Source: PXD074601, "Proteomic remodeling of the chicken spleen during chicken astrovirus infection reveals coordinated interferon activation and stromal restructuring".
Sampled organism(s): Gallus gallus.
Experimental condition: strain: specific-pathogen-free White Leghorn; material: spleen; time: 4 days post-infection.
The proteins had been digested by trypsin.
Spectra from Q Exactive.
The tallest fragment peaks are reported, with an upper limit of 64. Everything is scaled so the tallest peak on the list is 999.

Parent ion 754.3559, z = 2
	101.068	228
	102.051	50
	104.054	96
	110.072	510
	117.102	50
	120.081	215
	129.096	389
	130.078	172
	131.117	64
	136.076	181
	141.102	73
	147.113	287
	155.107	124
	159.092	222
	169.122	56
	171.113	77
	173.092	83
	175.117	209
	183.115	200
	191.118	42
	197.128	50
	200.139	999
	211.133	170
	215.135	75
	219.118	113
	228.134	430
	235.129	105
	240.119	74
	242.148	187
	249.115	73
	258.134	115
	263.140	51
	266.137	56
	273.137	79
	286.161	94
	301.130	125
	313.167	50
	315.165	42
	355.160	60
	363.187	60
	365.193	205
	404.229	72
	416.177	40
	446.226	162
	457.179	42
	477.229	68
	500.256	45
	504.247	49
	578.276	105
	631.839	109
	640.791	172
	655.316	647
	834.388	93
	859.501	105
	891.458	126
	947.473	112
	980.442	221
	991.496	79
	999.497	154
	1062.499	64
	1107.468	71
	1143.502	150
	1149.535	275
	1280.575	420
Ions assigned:
* 147.113 = y1
* 363.187 = y3
* 477.229 = y4
* 578.276 = y5
* 834.388 = y7
* 947.473 = y8
* 1062.499 = y9
* 1149.535 = y10
* 1280.575 = y11
* 640.791 = y11++
* 228.134 = b2
* 200.139 = a2
* 104.054 = imm. M
Putative IDs:
#1 NIMSDLQQTNSEK: confident
Modifications: none | Molecular formula: C60H102N18O25S | Mass error: -0.8 ppm | Explained intensity: 32% | Cleavages seen: 9 of 12 | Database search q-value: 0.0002 | Taxon: Gallus gallus